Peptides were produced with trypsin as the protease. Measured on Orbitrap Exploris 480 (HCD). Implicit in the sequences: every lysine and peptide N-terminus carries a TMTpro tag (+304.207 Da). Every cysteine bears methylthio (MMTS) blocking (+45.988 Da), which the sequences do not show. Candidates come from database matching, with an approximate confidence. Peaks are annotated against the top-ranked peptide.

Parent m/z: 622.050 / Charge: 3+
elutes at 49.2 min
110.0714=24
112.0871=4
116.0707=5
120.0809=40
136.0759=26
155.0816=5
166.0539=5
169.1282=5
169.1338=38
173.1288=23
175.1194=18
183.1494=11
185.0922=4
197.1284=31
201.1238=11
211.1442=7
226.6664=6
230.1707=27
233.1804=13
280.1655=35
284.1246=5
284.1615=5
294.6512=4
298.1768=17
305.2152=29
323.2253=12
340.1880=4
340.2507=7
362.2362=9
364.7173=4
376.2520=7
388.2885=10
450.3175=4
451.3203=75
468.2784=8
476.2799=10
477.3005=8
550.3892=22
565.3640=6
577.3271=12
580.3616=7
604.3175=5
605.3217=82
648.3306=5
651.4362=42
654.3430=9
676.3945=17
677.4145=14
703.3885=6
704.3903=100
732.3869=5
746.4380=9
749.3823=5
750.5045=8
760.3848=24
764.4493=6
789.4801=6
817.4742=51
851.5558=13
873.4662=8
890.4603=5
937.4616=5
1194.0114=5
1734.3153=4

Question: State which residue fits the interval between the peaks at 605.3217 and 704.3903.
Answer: Peak-to-peak difference 99.0686; matches valine (V), residue mass 99.0684.

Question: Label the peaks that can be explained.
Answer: [(169.1338, "int. PV-CO"), (173.1288, "int. VT-CO"), (183.1494, "int. IP-CO"), (197.1284, "int. PV"), (201.1238, "int. VT"), (211.1442, "int. IP"), (280.1655, "int. PVT-H2O"), (298.1768, "int. PVT"), (305.2152, "cleaved tag"), (362.2362, "b1"), (451.3203, "y1"), (476.2799, "b2"), (550.3892, "y2"), (577.3271, "a3"), (605.3217, "b3"), (651.4362, "y3"), (676.3945, "a4"), (704.3903, "b4"), (750.5045, "y4"), (789.4801, "a5"), (817.4742, "b5"), (851.5558, "y5")]

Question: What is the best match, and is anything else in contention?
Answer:
1. GNEVIPVTVTVK | high

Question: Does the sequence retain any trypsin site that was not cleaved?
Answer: It has none.

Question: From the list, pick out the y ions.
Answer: y1, y2, y3, y4 and y5.

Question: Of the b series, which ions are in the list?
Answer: b1, b2, b3, b4 and b5.

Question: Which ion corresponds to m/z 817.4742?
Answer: The peak at m/z 817.4742 is the ion b5, which here means the first 5 residues (GNEVI), charge 1+.